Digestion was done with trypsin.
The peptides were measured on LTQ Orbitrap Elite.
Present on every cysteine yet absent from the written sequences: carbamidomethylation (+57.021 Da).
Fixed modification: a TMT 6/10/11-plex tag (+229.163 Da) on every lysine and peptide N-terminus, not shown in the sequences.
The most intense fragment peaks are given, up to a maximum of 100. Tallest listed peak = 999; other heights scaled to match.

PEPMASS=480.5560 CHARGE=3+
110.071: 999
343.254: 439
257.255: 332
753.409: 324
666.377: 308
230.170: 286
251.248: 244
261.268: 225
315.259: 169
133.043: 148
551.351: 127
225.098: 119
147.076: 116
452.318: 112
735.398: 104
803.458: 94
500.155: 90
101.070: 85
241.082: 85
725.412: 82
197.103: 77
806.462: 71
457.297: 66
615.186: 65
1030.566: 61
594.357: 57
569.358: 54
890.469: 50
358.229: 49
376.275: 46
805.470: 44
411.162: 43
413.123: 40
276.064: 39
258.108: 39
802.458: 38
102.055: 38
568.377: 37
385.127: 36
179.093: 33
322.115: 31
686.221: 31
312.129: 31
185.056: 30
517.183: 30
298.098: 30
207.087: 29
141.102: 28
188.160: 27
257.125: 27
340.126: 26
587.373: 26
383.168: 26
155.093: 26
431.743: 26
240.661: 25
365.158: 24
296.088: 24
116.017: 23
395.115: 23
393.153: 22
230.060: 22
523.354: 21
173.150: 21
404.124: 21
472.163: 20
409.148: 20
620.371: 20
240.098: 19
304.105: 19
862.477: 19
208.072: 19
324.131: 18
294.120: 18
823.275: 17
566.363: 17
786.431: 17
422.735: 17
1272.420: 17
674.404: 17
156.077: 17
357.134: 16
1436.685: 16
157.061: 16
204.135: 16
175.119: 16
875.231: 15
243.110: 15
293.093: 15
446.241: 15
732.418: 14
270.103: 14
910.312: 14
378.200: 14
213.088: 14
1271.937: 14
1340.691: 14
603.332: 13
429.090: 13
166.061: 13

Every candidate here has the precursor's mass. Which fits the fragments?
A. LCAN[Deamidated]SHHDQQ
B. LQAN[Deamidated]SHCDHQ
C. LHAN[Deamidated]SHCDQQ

C fits best.

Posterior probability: 99%
Interpreted peaks: immonium H (110.071); b1 (343.254); b5 (753.409); b4 (666.377); tag ion (230.170); a1 (315.259); immonium C(cam) (133.043); b3 (551.351); internal SH (225.098); y1 (147.076); a2 (452.318); b5-18 (735.398); internal N[Deamidated]SHC (500.155); immonium Q (101.070); a5 (725.412); internal SH-28 (197.103); b6 (890.469); internal HAN[Deamidated]S (411.162); internal HCD (413.123); internal CD (276.064); y2-17 (258.108); internal SHC (385.127); internal N[Deamidated]SH-18 (322.115); internal HC (298.098); internal SH-18 (207.087); y2-18 (257.125); internal N[Deamidated]SH (340.126); b2^2 (240.661); a3 (523.354); internal CDQ (404.124); y8-17^2 (472.163); a6 (862.477); internal HAN[Deamidated] (324.131); internal HC-28 (270.103)